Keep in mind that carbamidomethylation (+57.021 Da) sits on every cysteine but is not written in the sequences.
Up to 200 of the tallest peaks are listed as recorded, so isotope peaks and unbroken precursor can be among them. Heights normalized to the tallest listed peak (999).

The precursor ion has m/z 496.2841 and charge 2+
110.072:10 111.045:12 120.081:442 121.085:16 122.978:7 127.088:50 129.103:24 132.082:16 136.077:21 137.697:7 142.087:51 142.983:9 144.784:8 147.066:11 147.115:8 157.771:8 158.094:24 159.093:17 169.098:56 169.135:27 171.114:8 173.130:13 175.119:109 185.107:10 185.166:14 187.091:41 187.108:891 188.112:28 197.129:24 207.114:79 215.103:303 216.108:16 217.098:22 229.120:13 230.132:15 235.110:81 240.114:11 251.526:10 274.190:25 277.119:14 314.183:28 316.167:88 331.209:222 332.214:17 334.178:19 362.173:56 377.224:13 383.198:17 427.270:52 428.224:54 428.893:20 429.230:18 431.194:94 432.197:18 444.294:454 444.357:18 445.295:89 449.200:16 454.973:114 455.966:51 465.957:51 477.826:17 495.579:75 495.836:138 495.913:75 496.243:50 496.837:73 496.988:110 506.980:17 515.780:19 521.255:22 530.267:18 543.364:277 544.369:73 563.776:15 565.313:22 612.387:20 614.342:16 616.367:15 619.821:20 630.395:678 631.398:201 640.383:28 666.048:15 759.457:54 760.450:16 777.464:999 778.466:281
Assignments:
imm(F)	120.081
imm(F) isotope	121.085
y1-NH3	158.094
int(IG)	171.114
y1	175.119
a2	187.108
a2 isotope	188.112
int(FS-CO)	207.114
b2	215.103
b2 isotope	216.108
int(FS-H2O)	217.098
int(FS)	235.110
y2	274.190
y3-NH3	314.183
y3	331.209
y3 isotope	332.214
a3	334.178
b3	362.173
y4-NH3	427.270
b4-H2O	431.194
b4-H2O isotope	432.197
y4	444.294
y4 isotope	445.295
b4	449.200
b5-H2O	530.267
y5	543.364
y5 isotope	544.369
y6-H2O	612.387
y6	630.395
y6 isotope	631.398
y7-H2O	759.457
y7	777.464
y7 isotope	778.466
Candidate sequences: {"DVFSVIGVR": "near certain"}
Formula: C45H74N12O13 | Monoisotopic mass: 990.5498 Da | Protein match: PRKCA-binding protein (PICK1, Q9NRD5) | Organism: Homo sapiens | Order not fixed by the main ion series: D1-V2

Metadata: The sample was obtained from Homo sapiens. The experiment used HCD for fragmentation.